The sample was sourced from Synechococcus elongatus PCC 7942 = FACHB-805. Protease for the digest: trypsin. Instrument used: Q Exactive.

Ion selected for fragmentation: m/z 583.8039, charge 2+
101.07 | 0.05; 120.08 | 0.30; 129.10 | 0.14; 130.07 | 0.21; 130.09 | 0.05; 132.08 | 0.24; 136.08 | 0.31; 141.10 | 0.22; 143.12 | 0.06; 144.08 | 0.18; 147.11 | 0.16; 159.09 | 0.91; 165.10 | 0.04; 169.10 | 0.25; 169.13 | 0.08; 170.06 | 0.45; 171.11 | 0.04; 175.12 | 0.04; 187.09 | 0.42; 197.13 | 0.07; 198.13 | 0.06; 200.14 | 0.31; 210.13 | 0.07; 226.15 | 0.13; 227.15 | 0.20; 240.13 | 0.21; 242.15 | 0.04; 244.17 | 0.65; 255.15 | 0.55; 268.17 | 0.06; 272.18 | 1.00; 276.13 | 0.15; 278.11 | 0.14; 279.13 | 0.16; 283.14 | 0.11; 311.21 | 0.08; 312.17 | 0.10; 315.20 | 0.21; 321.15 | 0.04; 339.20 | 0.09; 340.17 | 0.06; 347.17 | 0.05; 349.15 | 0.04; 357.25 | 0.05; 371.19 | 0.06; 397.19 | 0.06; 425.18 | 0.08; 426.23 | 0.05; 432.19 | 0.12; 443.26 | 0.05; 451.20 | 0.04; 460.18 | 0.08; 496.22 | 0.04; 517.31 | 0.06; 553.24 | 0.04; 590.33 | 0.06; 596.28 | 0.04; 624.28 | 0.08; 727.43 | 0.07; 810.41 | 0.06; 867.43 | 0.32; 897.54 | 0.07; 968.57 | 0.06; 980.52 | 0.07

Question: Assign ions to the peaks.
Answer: Q immonium at 101.07, F immonium at 120.08, y1-H2O at 129.10, y1-NH3 at 130.09, Y immonium at 136.08, internal AP-CO at 141.10, internal IG-CO at 143.12, y1 at 147.11, W immonium at 159.09, internal AP at 169.10, internal IG at 171.11, y2-H2O at 226.15, y2 at 244.17, a2 at 272.18, internal FQ at 276.13, internal GGY at 278.11, y3 at 315.20, internal FQA at 347.17, internal GGYF at 425.18, y4-NH3 at 426.23, y4 at 443.26, internal GYFQ at 496.22, y5 at 590.33, y7 at 810.41, y8 at 867.43, y9 at 980.52

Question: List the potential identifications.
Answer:
1) WIGGYFQAPK - very strong

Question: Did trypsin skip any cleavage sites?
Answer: Count: 0.

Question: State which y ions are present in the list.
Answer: y1, y2, y3, y4, y5, y7, y8 and y9.

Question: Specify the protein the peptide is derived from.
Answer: Adenylate kinase (Synpcc7942_1634, Q31MQ5), residues 101 to 110.

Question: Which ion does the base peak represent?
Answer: m/z 272.18 = a2; the first 2 residues (WI), charge 1+, minus CO.